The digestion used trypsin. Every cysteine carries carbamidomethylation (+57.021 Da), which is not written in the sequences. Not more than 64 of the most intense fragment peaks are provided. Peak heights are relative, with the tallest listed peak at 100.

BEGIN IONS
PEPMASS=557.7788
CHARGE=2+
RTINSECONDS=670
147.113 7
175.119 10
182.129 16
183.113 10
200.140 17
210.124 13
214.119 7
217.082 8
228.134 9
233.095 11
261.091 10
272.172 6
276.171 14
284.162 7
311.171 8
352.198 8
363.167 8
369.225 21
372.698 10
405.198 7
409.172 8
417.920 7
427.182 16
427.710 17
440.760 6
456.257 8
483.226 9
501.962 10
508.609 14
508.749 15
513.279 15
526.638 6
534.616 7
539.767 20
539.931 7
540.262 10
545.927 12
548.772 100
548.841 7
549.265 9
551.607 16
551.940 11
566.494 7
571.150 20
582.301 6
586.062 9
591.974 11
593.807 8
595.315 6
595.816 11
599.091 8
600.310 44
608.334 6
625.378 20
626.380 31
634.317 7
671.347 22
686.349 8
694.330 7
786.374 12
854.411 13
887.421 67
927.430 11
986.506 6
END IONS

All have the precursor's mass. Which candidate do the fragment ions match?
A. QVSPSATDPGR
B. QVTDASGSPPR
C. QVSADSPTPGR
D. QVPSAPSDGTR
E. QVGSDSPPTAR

B; QVTDASGSPPR.

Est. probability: 99%
Fragment assignments: 175.119 y1, 200.140 a2, 210.124 b2-H2O, 217.082 int(TD), 228.134 b2, 272.172 y2, 311.171 b3-H2O, 352.198 y3-NH3, 369.225 y3, 427.182 b4-NH3, 456.257 y4, 513.279 y5, 548.772 prec-H2O(2+), 549.265 prec-NH3(2+), 582.301 y6-H2O, 600.310 y6, 671.347 y7, 786.374 y8, 887.421 y9